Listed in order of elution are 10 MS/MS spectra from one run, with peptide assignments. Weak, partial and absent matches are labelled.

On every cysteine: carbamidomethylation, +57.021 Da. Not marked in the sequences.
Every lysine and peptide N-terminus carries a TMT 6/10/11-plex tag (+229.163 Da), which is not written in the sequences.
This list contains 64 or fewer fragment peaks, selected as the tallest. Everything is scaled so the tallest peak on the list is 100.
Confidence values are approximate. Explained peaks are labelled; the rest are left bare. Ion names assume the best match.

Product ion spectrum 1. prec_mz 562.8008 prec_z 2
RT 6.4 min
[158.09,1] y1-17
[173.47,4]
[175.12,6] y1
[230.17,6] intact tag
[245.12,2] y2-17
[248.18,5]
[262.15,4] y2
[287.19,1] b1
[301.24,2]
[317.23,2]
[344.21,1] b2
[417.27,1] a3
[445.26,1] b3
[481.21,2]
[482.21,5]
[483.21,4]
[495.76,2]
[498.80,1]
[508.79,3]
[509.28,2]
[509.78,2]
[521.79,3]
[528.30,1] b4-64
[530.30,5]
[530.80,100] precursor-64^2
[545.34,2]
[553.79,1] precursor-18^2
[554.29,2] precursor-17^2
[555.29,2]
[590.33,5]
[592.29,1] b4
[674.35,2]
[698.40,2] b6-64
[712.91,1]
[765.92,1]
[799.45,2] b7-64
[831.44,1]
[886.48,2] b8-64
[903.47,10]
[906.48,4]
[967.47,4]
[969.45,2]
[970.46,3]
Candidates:
- GGTM[Oxidation]LGTSR, probability 85%

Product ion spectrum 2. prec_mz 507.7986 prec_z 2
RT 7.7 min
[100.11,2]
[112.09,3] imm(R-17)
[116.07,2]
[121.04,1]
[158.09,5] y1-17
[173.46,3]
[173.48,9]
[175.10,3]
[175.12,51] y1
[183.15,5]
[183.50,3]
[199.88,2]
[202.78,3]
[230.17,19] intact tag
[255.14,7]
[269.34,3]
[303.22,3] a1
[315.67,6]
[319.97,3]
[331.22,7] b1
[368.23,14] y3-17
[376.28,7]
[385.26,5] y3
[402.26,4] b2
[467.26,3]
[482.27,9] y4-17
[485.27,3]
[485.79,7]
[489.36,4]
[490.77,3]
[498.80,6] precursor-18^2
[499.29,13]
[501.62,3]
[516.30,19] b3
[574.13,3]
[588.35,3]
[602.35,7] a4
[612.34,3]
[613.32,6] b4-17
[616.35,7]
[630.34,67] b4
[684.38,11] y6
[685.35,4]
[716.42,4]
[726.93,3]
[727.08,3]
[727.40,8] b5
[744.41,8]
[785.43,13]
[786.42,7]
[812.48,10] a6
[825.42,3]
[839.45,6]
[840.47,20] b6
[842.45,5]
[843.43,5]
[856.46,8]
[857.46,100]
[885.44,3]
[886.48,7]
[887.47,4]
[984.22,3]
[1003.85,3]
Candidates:
- TANNPIR, probability 75%

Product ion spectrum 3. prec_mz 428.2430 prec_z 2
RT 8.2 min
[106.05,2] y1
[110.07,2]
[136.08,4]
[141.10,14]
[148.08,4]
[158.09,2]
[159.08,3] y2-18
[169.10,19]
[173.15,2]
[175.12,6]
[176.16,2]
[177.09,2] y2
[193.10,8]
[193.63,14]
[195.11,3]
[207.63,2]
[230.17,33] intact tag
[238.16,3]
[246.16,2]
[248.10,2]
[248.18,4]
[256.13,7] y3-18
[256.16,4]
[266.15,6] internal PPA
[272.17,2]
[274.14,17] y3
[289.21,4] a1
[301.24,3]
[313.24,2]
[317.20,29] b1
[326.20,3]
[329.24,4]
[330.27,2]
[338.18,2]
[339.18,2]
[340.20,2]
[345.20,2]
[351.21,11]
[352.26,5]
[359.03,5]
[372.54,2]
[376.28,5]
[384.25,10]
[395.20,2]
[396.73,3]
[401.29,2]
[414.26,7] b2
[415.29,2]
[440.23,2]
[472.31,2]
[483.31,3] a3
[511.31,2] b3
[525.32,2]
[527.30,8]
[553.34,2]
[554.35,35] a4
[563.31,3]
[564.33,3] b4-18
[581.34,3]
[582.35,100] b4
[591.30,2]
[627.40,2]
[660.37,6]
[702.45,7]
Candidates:
- SPPAPAS, probability 85%

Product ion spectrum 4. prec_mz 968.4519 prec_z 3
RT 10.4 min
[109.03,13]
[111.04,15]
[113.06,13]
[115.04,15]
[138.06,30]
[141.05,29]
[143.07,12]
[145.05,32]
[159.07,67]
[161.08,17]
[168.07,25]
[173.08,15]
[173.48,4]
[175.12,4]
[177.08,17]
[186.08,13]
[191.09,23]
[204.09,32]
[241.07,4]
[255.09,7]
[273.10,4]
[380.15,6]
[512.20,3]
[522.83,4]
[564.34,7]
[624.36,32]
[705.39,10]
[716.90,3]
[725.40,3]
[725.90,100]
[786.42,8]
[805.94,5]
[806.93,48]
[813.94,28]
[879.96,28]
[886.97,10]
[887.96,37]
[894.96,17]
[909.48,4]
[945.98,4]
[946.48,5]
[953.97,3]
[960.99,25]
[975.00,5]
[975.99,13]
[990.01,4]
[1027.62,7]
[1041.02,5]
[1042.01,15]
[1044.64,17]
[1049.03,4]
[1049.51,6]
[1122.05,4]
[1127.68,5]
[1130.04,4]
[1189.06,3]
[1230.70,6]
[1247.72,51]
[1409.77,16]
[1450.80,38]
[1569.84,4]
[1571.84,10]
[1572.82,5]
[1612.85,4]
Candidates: unknown

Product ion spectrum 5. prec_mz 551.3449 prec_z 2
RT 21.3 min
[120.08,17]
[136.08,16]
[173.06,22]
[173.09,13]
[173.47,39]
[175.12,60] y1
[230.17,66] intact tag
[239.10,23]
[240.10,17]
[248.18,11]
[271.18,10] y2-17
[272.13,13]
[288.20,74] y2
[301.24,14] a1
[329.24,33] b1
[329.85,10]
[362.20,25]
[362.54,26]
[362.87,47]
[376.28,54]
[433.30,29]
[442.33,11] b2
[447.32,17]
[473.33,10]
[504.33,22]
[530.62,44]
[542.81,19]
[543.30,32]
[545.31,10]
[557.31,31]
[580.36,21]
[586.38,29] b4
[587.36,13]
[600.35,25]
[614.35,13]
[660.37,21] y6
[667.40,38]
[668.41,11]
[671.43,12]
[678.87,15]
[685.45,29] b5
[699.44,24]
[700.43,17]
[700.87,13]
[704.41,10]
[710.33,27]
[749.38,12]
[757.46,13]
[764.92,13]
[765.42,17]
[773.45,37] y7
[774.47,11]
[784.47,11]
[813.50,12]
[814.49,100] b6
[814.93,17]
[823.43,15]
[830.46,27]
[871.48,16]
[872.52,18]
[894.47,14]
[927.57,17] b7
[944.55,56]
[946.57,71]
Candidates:
- VLGSVELR, probability 80%

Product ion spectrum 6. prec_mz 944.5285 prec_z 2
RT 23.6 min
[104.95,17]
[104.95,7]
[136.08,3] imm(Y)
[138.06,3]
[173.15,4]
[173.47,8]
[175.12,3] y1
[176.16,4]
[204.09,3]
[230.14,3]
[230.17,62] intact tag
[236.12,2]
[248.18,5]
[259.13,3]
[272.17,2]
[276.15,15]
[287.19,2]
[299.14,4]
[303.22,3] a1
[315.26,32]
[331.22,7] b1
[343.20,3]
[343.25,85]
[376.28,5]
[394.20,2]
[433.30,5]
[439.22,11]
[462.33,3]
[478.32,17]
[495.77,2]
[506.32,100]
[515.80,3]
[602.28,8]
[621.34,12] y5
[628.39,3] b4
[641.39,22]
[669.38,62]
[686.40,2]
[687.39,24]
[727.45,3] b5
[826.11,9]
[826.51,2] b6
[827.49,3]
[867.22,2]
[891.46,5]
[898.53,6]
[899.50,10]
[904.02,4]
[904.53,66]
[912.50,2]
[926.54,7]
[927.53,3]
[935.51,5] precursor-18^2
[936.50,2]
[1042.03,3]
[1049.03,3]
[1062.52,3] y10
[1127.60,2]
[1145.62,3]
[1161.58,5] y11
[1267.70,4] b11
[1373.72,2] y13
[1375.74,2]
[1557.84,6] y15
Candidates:
- TPSLVVASPADSPVYR, probability 50%

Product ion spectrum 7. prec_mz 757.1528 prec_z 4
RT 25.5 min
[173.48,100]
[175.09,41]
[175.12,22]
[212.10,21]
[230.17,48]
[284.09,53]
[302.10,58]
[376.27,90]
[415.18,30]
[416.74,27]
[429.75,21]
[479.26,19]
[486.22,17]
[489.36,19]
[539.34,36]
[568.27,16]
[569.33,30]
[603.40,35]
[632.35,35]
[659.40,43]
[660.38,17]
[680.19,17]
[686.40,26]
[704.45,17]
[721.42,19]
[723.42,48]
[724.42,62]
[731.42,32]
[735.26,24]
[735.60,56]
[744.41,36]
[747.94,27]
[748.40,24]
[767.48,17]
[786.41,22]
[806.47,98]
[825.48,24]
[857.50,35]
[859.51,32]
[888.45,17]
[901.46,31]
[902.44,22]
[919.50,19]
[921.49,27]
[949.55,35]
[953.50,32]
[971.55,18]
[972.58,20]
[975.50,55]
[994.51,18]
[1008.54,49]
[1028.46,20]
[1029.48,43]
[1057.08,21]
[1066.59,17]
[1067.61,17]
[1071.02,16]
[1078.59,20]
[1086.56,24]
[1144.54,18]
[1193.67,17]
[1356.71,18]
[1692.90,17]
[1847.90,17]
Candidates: unassigned

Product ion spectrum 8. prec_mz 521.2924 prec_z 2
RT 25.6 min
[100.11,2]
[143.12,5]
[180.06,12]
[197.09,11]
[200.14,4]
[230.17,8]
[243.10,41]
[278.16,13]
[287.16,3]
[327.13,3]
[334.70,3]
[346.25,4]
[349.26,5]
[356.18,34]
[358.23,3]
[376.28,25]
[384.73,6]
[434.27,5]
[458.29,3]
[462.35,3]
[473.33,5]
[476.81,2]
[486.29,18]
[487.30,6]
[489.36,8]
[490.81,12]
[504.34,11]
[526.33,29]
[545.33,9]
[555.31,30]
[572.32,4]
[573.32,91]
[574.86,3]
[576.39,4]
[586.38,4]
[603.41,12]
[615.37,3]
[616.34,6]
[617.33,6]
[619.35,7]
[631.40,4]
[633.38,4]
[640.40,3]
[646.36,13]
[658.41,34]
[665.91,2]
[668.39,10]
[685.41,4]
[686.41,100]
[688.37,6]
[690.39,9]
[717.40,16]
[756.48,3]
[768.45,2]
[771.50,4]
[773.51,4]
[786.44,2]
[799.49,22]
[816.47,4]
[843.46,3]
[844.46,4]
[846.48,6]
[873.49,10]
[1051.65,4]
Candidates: no confident match

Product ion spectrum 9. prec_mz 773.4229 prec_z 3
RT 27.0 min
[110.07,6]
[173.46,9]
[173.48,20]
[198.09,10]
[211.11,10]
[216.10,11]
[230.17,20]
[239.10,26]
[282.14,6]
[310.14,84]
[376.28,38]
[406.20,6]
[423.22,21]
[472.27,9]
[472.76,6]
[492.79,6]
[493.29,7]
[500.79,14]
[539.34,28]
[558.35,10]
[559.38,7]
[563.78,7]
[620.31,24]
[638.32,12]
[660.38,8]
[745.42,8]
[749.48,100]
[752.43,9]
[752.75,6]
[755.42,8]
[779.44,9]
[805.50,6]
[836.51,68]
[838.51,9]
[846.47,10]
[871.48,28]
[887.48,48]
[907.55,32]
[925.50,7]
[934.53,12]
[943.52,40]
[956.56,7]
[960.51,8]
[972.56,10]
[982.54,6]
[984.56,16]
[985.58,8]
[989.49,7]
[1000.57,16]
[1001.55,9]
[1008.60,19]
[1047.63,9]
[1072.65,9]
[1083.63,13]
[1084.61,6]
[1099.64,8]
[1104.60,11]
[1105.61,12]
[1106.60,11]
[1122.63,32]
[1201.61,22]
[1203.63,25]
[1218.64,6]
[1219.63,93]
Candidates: no reliable match

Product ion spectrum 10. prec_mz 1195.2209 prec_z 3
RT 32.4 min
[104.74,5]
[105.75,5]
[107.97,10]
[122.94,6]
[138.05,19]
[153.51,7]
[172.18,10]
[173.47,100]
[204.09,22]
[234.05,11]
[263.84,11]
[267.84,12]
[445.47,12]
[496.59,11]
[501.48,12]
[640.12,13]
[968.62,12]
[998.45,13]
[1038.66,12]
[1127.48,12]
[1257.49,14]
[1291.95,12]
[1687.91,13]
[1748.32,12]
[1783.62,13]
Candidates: unassigned

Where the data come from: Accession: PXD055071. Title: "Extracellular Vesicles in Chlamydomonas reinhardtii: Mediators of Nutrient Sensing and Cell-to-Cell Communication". Species of origin: Chlamydomonas reinhardtii. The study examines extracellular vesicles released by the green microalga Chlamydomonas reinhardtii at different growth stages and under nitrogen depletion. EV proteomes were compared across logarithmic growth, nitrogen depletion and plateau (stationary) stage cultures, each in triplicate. Experimental condition: material: extracellular vesicles from culture medium. Digestion protease: trypsin. Spectra were acquired by HCD fragmentation; the instrument was Orbitrap Fusion.